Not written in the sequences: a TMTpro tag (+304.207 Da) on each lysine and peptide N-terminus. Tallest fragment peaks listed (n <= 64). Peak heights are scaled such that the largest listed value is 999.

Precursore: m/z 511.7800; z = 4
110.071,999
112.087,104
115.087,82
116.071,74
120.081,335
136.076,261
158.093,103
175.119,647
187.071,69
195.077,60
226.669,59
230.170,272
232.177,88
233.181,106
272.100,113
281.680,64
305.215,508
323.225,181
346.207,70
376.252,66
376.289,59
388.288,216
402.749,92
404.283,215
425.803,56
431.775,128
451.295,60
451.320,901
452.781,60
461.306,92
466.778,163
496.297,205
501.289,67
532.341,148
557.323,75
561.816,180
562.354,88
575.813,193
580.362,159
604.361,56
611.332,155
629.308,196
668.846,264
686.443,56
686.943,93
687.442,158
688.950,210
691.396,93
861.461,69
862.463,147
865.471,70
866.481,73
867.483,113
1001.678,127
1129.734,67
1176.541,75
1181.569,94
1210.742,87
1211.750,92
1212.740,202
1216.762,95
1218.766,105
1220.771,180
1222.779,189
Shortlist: {"TRELQSMADQEK": "99%"}
Elemental formula: C73[13C]14H148N20[15N]4O29S; Theoretical neutral mass: 2043.0916 Da; Cleavages seen: 8 of 11; Taxon: Homo sapiens; Measured neutral mass: 2043.091 Da
Interpreted peaks:
451.320  y1
305.215  intact tag
668.846  b9^2
575.813  b7^2
466.778  b5^2
580.362  y2
611.332  b8^2
112.087  imm(R-NH3)
402.749  b4^2
562.354  y2-H2O
346.207  b3^2
501.289  b6-H2O^2
281.680  y2-H2O^2

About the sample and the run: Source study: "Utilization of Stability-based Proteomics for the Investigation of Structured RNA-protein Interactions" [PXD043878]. The sample was prepared from Homo sapiens. Recorded for this sample: strain: LNCaP; material: nuclear lysate. enzyme=trypsin. Which instrument and fragmentation? Orbitrap Exploris 480 and HCD.